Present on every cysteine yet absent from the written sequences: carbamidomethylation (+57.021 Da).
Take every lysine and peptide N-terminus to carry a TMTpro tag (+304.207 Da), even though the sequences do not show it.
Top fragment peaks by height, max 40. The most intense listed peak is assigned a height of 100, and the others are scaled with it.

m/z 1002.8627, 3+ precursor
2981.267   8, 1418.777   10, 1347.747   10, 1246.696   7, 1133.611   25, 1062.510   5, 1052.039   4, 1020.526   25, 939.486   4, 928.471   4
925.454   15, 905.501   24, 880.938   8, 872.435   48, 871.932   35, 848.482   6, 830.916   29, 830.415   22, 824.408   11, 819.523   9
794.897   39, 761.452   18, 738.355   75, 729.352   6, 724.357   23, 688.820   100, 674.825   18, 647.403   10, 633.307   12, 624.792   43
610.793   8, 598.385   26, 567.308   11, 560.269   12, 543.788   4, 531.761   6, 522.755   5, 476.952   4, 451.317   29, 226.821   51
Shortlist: {"FDEQTHGEQVLATILDGSYFK": 0.99}
Share of listed intensity explained: 81%
Bonds covered: 18 of 20
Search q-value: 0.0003
From protein: Arginine--tRNA ligase (argS, Q6MLI2)
Residues: 90-110
Taxon: Bdellovibrio bacteriovorus
Precursor neutral mass: 3005.566 Da
Stretches of unproven order: F1-D2, E3-Q4
Assignments:
ion	m/z
b9^2	688.820
b10^2	738.355
b13-H2O^2 isotope	872.435
b8^2	624.792
b11^2	794.897
b13-H2O^2	871.932
y1	451.317
b12^2 isotope	830.916
y2	598.385
y6	1020.526
y7	1133.611
y5	905.501
b12^2	830.415
y3	761.452
b5	925.454
b7^2	560.269
b2	567.308
b4	824.408
y9	1347.747
y10	1418.777
b13^2	880.938
y8	1246.696
b10-H2O^2	729.352
y4	848.482
b6^2	531.761
b6-H2O^2	522.755
b6	1062.510
b14-H2O^2	928.471

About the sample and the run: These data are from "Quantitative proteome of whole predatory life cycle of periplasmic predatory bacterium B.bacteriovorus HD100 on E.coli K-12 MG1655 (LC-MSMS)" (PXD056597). The specimen is from Bdellovibrio bacteriovorus HD100. Sample conditions: strain: HD100 and K-12 MG1655; material: cell pellet; genotype: wild type; medium: Ca/HEPES buffer. The proteins underwent trypsin digestion. The measurements were made on Orbitrap Fusion Lumos.